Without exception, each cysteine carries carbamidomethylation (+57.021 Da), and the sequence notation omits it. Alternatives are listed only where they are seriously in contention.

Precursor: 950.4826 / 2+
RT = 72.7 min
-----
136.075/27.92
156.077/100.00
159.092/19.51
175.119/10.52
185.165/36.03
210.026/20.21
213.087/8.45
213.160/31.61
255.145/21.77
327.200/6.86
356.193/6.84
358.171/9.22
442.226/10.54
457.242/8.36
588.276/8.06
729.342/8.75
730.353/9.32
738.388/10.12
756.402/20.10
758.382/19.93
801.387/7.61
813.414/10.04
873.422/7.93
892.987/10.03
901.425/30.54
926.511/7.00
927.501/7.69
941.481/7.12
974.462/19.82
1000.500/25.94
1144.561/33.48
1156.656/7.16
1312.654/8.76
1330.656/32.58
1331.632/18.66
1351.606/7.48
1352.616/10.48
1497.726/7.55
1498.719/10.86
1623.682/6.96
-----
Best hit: VLNDKWGITDGLMTTVH (99%)
Modifications: none
Formula: C84H134N22O26S
Calculated monoisotopic mass: 1898.9560 Da
Cleavages seen: 14 of 16
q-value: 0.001
Specificity: one end was not made by the enzyme
Labelled peaks: 156.077 -> y1 | 159.092 -> imm(W) | 185.165 -> a2 | 213.160 -> b2 | 255.145 -> y2 | 327.200 -> b3 | 356.193 -> y3 | 358.171 -> internal NDK | 442.226 -> b4 | 457.242 -> y4 | 588.276 -> y5 | 738.388 -> b6-H2O | 756.402 -> b6 | 758.382 -> y7 | 813.414 -> b7 | 873.422 -> y8 | 926.511 -> b8 | 941.481 -> p-H2O^2+ | 974.462 -> y9 | 1144.561 -> y11 | 1312.654 -> y12-H2O | 1330.656 -> y12

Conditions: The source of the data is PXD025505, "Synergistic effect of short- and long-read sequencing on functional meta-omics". Sample conditions: organism: human gut metagenome; material: feces; clinical group: healthy; extract: protein fraction from sequential DNA/RNA/protein extraction, in-gel tryptic digest. The proteins were cleaved with trypsin. Instrument: Q Exactive HF.